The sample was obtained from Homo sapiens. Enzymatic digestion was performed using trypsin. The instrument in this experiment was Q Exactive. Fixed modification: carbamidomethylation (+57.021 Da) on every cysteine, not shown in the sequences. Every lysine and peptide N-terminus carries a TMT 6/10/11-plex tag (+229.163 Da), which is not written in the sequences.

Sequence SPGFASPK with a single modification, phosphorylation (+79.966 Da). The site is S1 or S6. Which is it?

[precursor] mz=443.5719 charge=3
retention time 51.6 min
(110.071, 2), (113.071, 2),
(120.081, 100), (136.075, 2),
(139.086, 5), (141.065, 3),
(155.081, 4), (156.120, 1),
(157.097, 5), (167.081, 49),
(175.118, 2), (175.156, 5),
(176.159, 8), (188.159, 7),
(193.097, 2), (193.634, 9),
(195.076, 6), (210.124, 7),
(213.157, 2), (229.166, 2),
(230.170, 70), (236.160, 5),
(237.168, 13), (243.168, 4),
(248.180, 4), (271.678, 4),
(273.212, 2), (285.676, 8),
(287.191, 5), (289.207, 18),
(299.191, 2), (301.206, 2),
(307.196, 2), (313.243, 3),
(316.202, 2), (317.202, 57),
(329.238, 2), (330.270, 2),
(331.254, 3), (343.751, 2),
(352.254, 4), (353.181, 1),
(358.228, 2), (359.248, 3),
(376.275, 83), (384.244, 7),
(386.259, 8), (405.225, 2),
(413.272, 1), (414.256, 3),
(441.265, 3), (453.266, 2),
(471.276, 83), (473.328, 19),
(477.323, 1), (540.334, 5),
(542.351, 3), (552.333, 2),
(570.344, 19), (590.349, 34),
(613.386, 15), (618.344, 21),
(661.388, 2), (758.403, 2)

The observation of b1 at 317.202, b3 at 471.276 and b4 at 618.344 is consistent with S6 and inconsistent with S1. The site of modification is S6; the peptide is SPGFAS[Phospho]PK.

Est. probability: 99%
Interpreted peaks: immonium F 120.081, int PG 155.081, tag ion 230.170, y2++ 237.168, y3-H3PO4++ 271.678, a1 289.207, y4-H3PO4++ 307.196, b1 317.202, y1-NH3 359.248, y1 376.275, a2 386.259, b2 414.256, b3-H2O 453.266, b3 471.276, y2 473.328, y3-H3PO4 542.351, a4 590.349, y4-H3PO4 613.386, b4 618.344, b6-H3PO4 758.403